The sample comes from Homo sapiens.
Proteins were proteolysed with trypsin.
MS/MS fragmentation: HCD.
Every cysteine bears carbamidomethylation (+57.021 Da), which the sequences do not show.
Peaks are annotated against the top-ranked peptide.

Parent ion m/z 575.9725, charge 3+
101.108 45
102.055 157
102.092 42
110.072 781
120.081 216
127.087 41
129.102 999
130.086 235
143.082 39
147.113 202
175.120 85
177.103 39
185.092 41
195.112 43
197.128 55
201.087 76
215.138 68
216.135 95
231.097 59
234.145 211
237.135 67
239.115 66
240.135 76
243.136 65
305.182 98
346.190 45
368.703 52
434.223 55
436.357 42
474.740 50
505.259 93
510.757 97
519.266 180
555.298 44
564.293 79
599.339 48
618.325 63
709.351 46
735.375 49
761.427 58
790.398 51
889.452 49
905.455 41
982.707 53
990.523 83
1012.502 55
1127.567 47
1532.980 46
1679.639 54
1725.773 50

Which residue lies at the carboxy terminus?
Lysine [K].

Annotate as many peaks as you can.
129.102 y(1)-H2O+, 110.072 H immonium, 130.086 y(1)-NH3+, 234.145 y(2)+, 147.113 y(1)+, 519.266 b(9)++, 102.055 E immonium, 305.182 y(3)+, 510.757 b(9)-NH3++, 216.135 y(2)-H2O+, 505.259 y(5)+, 990.523 y(10)+, 564.293 y(11)++, 201.087 int(EA), 240.135 b(2)-H2O+, 215.138 int(EL-CO), 237.135 int(VH), 239.115 int(HT), 243.136 int(EL), 231.097 int(TE), 434.223 y(4)+, 368.703 b(6)++, 790.398 b(15)++, 474.740 b(8)-H2O++, 889.452 y(9)+, 599.339 b(5)+, 1127.567 y(11)+, 101.108 a(1)+, 143.082 int(AA)

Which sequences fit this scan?
KELEVHTEALAAEASK
Probability: 99%

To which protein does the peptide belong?
Serine/threonine-protein kinase MRCK alpha (CDC42BPA, Q5VT25), residues 629 to 644.

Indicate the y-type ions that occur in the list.
y1, y2, y3, y4, y5, y9, y10 and y11.